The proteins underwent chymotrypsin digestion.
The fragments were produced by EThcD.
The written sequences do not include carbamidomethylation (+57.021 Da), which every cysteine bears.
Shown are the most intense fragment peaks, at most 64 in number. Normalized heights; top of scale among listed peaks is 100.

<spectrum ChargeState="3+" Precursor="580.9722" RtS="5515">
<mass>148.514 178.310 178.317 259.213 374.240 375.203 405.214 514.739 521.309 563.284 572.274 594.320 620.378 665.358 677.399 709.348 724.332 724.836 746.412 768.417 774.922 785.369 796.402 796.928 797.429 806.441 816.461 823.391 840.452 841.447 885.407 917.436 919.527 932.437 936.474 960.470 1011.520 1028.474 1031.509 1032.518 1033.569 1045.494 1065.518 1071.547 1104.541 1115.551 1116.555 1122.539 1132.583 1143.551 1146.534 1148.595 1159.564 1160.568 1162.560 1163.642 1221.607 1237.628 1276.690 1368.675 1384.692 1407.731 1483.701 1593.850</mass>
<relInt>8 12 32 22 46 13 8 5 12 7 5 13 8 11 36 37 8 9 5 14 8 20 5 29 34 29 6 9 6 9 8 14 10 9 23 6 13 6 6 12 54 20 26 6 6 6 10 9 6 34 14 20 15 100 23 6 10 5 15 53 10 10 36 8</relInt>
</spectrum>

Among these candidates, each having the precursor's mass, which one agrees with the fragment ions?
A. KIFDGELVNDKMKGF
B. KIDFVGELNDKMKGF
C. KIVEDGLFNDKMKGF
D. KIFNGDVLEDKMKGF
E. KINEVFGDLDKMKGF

B, that is, KIDFVGELNDKMKGF. Matched b, y, c and z ions: 15 for A, 24 for B, 12 for C, 10 for D and 10 for E.

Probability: 99%
Identified fragments: 259.213 (c2), 374.240 (c3), 521.309 (c4), 594.320 (z5), 620.378 (c5), 677.399 (c6), 709.348 (z6), 768.417 (c13^2), 796.928 (c14^2), 797.429 (c14^2 isotope), 806.441 (c7), 823.391 (z7), 919.527 (c8), 936.474 (z8), 1033.569 (c9), 1065.518 (z9), 1122.539 (z10), 1148.595 (c10), 1221.607 (z11), 1237.628 (y11), 1276.690 (c11), 1368.675 (z12), 1384.692 (y12), 1407.731 (c12), 1483.701 (z13)